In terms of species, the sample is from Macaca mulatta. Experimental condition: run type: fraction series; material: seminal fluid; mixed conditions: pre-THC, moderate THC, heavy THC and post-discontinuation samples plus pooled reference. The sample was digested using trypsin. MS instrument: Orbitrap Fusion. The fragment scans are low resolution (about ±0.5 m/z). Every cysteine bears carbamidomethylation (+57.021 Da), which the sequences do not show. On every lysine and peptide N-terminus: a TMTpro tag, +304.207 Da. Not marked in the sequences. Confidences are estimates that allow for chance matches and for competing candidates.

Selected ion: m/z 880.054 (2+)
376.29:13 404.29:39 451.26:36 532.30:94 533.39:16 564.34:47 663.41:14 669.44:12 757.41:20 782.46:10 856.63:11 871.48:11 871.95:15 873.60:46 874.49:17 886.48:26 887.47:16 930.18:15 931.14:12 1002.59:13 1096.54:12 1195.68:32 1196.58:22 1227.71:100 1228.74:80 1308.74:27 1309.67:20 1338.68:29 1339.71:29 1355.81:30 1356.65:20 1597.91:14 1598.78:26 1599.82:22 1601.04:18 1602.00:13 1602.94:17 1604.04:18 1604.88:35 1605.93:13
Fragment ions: 451.26 -> y1 +K, 564.34 -> y2 +L, 663.41 -> y3 +V, 873.60 -> y5 +PL, 1002.59 -> y6 +E, 1227.71 -> y8 +PQ, 1355.81 -> y9 +Q, 404.29 -> b1 +V, 532.30 -> b2 +Q, 757.41 -> b4 +PQ, 886.48 -> b5 +E, 1096.54 -> b7 +PL, 1195.68 -> b8 +V, 1308.74 -> b9 +L, 856.63 -> y5-NH3, 1338.68 -> y9-NH3, 669.44 -> y9-H2O²⁺, 376.29 -> a1, 871.95 -> precursor-NH3²⁺, 533.39 -> b2 13C, 874.49 -> y5 13C, 887.47 -> b5 13C, 1196.58 -> b8 13C, 1228.74 -> y8 13C, 1309.67 -> b9 13C, 1339.71 -> y9-NH3 13C, 1356.65 -> y9 13C
Plausible peptides:
1) VQPQEPLVLK [very high]
Modified residues: only the fixed ones
Elemental formula: C69[13C]14H141N15[15N]4O21
Monoisotopic mass: 1758.0901 Da
Explained intensity: 79%
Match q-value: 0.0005
Observed mass: 1758.093 Da
Residues the ladder does not order: P3-Q4, P6-L7